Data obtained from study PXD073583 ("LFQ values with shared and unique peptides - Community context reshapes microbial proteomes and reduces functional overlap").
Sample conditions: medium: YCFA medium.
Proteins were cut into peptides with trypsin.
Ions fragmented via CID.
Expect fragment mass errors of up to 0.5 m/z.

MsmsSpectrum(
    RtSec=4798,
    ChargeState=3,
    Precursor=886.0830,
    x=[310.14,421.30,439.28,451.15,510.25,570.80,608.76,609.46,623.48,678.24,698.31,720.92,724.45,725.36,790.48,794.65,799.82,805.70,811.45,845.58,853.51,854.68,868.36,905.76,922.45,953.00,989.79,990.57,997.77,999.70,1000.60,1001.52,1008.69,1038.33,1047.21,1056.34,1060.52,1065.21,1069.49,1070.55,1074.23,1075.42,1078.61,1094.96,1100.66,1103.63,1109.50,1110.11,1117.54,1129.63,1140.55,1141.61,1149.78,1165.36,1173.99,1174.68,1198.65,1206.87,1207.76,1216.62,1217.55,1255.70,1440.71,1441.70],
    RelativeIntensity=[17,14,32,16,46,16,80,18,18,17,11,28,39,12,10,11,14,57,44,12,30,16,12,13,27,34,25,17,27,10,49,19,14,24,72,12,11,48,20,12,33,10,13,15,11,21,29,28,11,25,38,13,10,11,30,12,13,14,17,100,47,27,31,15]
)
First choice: (pyro)-QLPELNDEFASNVSEFETLAEYK [99%]
PTMs: cyclisation to pyroglutamate on the N-terminus
Molecular formula: C119H174N26O43
Theoretical neutral mass: 2655.2228 Da
Organism: Butyrivibrio fibrisolvens
Neutral mass: 2655.227 Da
Stretches of unproven order: Q1-E4, N6-E8, S11-V13
Matched peaks:
| m/z | ion |
|---|---|
| 310.14 | y2 |
| 421.30 | y3-18 |
| 439.28 | y3 |
| 451.15 | b4 |
| 510.25 | y4 |
| 608.76 | y10^2+ |
| 623.48 | y5 |
| 720.92 | b13^2+ |
| 724.45 | y6 |
| 725.36 | y6 M+1 |
| 794.65 | y14^2+ |
| 853.51 | y7 |
| 854.68 | y7 M+1 |
| 868.36 | y15^2+ |
| 922.45 | b8 |
| 1000.60 | y8 |
| 1001.52 | y8 M+1 |
| 1008.69 | b18-18^2+ |
| 1047.21 | y18^2+ |
| 1065.21 | b19-18^2+ |
| 1069.49 | b9 |
| 1070.55 | b9 M+1 |
| 1074.23 | b19^2+ |
| 1100.66 | b20-18^2+ |
| 1103.63 | y19^2+ |
| 1109.50 | b20^2+ |
| 1129.63 | y9 |
| 1140.55 | b10 |
| 1141.61 | b10 M+1 |
| 1173.99 | b21^2+ |
| 1198.65 | y10-18 |
| 1207.76 | y21-18^2+ |
| 1216.62 | y10 |
| 1217.55 | y10 M+1 |
| 1255.70 | b22^2+ |
| 1440.71 | b13 |
| 1441.70 | b13 M+1 |